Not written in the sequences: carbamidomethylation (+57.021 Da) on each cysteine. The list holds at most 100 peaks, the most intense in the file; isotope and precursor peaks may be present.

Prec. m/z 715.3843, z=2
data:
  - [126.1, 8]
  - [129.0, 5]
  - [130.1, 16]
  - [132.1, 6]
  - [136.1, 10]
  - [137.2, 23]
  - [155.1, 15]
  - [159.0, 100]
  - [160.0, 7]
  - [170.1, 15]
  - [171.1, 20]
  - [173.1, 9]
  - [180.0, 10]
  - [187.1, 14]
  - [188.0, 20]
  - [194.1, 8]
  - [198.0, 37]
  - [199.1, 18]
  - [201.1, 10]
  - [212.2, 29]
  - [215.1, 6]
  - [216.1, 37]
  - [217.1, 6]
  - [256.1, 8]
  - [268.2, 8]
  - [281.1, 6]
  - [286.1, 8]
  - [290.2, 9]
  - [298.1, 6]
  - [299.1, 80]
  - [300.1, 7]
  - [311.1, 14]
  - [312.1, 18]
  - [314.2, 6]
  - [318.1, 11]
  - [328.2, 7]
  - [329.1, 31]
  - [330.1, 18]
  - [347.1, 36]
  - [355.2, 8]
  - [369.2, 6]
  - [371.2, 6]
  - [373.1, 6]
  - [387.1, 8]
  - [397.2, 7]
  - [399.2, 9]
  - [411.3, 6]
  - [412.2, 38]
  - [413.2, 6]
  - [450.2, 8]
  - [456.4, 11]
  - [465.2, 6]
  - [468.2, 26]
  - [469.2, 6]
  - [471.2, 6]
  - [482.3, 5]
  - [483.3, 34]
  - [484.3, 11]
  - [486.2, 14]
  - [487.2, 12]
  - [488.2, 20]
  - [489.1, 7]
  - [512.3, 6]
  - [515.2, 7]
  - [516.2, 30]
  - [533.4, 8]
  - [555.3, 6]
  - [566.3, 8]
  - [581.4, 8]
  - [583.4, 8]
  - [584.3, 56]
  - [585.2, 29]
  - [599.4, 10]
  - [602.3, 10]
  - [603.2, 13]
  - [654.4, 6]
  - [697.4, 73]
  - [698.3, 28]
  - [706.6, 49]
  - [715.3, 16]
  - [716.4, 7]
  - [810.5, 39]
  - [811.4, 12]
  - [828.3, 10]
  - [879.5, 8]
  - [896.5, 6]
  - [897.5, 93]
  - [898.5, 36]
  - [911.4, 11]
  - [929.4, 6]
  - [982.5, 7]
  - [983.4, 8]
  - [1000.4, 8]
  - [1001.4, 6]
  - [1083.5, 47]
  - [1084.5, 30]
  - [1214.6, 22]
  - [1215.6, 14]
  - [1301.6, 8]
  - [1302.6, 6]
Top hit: QSMWSLLTALSGK[Label:13C(6)15N(2)]
Certainty: 0.99
Mods: a heavy SILAC label on K13; Theoretical neutral mass: 1428.7526 Da
Fragment annotation:
immonium W: 159.0
y_9: 897.5
y_3: 299.1
y_7: 697.4
y_6: 584.3
prec-H2O 2+: 706.6
y_10: 1083.5
y_8: 810.5
y_4: 412.2
b_2-H2O: 198.0
b_2: 216.1
y_9 isotope: 898.5
b_3: 347.1
y_5: 483.3
b_3-H2O: 329.1
b_4-NH3: 516.2
y_10 isotope: 1084.5
y_2: 212.2
y_6 isotope: 585.2
y_7 isotope: 698.3
y_1-H2O: 137.2
y_11: 1214.6
a_2: 188.0
y_1: 155.1
y_11 isotope: 1215.6
b_5-NH3: 603.2
y_8 isotope: 811.4
y_5 isotope: 484.3
b_7-H2O: 828.3
b_5-H2O: 602.3
b_9-H2O: 1000.4
y_9-H2O: 879.5
y_10-H2O 2+ or b_4: 533.4
y_12: 1301.6
y_6-H2O: 566.3
y_2-H2O: 194.1
b_4-H2O: 515.2
y_12 isotope: 1302.6
y_4 isotope: 413.2
b_8-H2O: 929.4
y_3-H2O: 281.1
y_5-H2O: 465.2

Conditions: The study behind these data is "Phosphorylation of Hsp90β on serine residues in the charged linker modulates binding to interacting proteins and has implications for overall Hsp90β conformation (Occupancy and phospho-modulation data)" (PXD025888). The biological material was derived from Homo sapiens. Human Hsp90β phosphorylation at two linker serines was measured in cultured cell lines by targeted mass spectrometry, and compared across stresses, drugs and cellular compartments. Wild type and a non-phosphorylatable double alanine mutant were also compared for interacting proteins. What were the spectra measured on? Orbitrap Fusion. Fragments were measured at unit resolution, so match them within 0.5 m/z.